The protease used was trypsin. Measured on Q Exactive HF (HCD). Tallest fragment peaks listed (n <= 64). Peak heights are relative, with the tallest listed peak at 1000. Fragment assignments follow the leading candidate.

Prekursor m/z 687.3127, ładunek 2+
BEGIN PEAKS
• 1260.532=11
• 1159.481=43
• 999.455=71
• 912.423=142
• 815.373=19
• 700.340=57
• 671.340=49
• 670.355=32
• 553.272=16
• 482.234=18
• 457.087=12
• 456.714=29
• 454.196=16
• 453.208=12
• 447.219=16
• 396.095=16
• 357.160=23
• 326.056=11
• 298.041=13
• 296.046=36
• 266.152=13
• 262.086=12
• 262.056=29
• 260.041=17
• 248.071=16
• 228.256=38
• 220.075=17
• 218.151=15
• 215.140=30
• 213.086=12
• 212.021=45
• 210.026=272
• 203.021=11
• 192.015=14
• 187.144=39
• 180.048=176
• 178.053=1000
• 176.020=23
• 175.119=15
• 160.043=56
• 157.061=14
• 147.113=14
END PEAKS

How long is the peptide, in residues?
Residues: 12.

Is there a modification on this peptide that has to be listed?
Yep: carbamidomethylation on C3.

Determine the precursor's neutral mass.
Subtract 1.00728 from the m/z and multiply the result by 2: 1372.611 Da.

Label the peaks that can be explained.
y1 (175.119), a2 (187.144), b2 (215.140), b3-18 (357.160), y8^2 (456.714), y4 (482.234), y5 (553.272), y6 (700.340), y7 (815.373), y8 (912.423), y9 (999.455), y10 (1159.481), y11 (1260.532)

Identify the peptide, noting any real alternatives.
LTC(cam)SPDFAYGSR
Certainty: 99%
Other candidates: none

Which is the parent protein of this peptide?
peptidylprolyl isomerase (LOC112451787, A0A6J1PD16, Temnothorax curvispinosus), residues 75 to 86; the same sequence is also encoded elsewhere (other genes: 1).

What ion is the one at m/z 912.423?
The peak at m/z 912.423 is y8: the last 8 residues (PDFAYGSR), charge 1+.

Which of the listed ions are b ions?
b2.